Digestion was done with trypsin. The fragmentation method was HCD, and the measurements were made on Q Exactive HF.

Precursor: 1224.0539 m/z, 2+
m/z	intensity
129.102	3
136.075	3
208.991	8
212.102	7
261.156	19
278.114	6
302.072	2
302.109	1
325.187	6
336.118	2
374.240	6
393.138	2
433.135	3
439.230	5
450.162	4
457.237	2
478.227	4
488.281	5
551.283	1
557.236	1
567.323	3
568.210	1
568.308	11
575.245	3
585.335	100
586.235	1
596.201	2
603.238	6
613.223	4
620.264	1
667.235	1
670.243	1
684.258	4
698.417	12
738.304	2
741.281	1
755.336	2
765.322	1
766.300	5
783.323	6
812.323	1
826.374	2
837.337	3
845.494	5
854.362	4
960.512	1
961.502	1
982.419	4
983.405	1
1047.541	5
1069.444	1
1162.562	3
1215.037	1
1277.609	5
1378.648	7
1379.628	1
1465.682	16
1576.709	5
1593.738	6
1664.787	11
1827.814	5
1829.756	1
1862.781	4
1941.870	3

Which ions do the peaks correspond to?
mz,ion
261.156,y2 +NK
374.240,y3 +I
488.281,y4 +N
585.335,y5 +P
698.417,y6 +L
845.494,y7 +F
960.512,y8 +D
1047.541,y9 +S
1162.562,y10 +D
1277.609,y11 +D
1378.648,y12 +T
1465.682,y13 +S
1593.738,y14 +Q
1664.787,y15 +A
1827.814,y16 +Y
1941.870,y17 +N
620.264,b6
783.323,b7 +Y
854.362,b8 +A
982.419,b9 +Q
1069.444,b10 +S
1862.781,b17
129.102,y1-H2O
568.308,y5-NH3
1576.709,y14-NH3
603.238,b6-NH3
765.322,b7-H2O
766.300,b7-NH3
837.337,b8-NH3
755.336,a7
826.374,a8
1215.037,prec-H2O^2
212.102,int(PN)
278.114,int(YN)
325.187,int(LPN)
336.118,int(N[Deamidated]GY)
439.230,int(PNIN)
450.162,int(N[Deamidated]GYN)
136.075,imm(Y)

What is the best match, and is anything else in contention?
GIN[Deamidated]GYNYAQSTDDSDFLPNINK
Chance of being right: 90%